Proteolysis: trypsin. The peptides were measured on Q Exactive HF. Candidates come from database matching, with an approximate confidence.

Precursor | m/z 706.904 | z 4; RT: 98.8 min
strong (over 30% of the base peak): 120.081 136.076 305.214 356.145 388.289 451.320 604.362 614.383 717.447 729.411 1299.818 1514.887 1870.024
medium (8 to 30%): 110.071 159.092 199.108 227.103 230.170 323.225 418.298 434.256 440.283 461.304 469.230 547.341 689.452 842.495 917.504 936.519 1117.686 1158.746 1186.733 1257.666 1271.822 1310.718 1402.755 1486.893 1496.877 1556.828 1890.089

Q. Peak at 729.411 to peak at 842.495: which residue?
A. It works out to 113.084, which fits leucine or isoleucine (L/I) (residue mass 113.084).

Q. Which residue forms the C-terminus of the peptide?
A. Lysine (K)

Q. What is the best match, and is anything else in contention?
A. [+304.2071]-EIGLW[+31.9898]FK[+304.2071]PEELIDYK[+304.2071]
ID confidence: fairly confident

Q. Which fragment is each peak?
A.
m/z 451.320: y1
m/z 614.383: y2
m/z 729.411: y3
m/z 842.495: y4
m/z 1310.718: y8
m/z 1890.089: y10
m/z 434.256: b1
m/z 547.341: b2
m/z 604.362: b3
m/z 717.447: b4
m/z 1514.887: b7
m/z 1870.024: b10
m/z 917.504: b5-H2O
m/z 1496.877: b7-H2O
m/z 689.452: a4
m/z 1486.893: a7
m/z 199.108: int(PE-CO)
m/z 227.103: int(PE)
m/z 356.145: int(PEE)
m/z 469.230: int(PEEL)
m/z 120.081: F immonium
m/z 136.076: Y immonium
m/z 159.092: W immonium
m/z 305.214: intact tag

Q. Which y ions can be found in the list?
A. y1, y2, y3, y4, y8 and y10.

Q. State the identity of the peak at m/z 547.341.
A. Peak m/z 547.341 -> b2: the first 2 residues (EI), charge 1+.

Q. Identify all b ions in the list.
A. b1, b2, b3, b4, b7 and b10.